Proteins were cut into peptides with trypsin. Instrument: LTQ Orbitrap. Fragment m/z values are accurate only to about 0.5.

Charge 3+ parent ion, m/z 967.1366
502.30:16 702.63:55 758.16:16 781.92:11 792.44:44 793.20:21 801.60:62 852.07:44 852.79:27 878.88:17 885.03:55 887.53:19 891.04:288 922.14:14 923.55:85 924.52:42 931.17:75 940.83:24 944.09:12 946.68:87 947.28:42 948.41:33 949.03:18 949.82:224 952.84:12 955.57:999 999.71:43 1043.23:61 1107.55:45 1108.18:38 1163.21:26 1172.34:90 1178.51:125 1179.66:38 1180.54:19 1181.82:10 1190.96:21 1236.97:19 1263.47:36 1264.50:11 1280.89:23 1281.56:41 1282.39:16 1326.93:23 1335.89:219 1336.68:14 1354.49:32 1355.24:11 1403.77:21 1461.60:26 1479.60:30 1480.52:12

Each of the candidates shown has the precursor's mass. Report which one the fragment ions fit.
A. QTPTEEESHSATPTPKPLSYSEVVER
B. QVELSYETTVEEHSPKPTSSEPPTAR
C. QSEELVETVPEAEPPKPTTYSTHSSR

The peptide is QTPTEEESHSATPTPKPLSYSEVVER (A). b and y ions that find a matching peak: 14 for A, 5 for B and 4 for C.

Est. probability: 0.99
Assignments: 891.04 [y24+++] | 1335.89 [y24++] | 1178.51 [y10+] | 1172.34 [y21++] | 931.17 [y17++] | 801.60 [y14++] | 1043.23 [y19++] | 702.63 [y12++] | 1107.55 [y20++] | 852.07 [y15++] | 792.44 [y14-H2O++] | 999.71 [y18++] | 1281.56 [b12-NH3+] | 1179.66 [y10+ 13C] | 1479.60 [b14-NH3+] | 1163.21 [y21-H2O++] | 1403.77 [y12+] | 1282.39 [b12-NH3+ 13C] | 1480.52 [b14-NH3+ 13C]